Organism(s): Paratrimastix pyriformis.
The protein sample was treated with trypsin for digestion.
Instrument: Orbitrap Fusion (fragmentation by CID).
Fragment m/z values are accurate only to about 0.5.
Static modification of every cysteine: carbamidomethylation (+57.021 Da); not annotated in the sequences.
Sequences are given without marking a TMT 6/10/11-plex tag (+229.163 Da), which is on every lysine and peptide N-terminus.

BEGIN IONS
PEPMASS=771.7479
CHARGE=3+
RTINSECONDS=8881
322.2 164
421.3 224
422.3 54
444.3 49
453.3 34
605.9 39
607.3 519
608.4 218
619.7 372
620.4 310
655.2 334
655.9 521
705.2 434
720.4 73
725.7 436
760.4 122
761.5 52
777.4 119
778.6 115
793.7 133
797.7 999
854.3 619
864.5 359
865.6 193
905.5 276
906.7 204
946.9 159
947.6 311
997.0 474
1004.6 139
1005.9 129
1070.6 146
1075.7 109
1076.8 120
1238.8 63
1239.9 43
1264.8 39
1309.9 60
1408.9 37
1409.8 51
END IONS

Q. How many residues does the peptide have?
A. Number of residues: 18.

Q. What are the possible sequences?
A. TIYGEAPNYAVQGLWVFR (confident)

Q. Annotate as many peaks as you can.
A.
y2	322.2
y3	421.3
y4	607.3
y5	720.4
y6	777.4
y7	905.5
y7^2	453.3
y8	1004.6
y12^2	725.7
b2	444.3
b6	864.5
b10	1309.9
b10^2	655.2
b11	1408.9
b11^2	705.2
b13^2	797.7
b15^2	946.9
b16^2	997.0
y10^2 or b9^2	619.7
y6-NH3 or b12-H2O^2	760.4
y15^2 or b14^2	854.3
y9 or b8	1075.7
y3 isotope	422.3
y4 isotope	608.4
b6 isotope	865.6
y7 isotope	906.7

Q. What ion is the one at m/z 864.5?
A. The annotation at m/z 864.5 is b6, which stands for the first 6 residues (TIYGEA), charge 1+.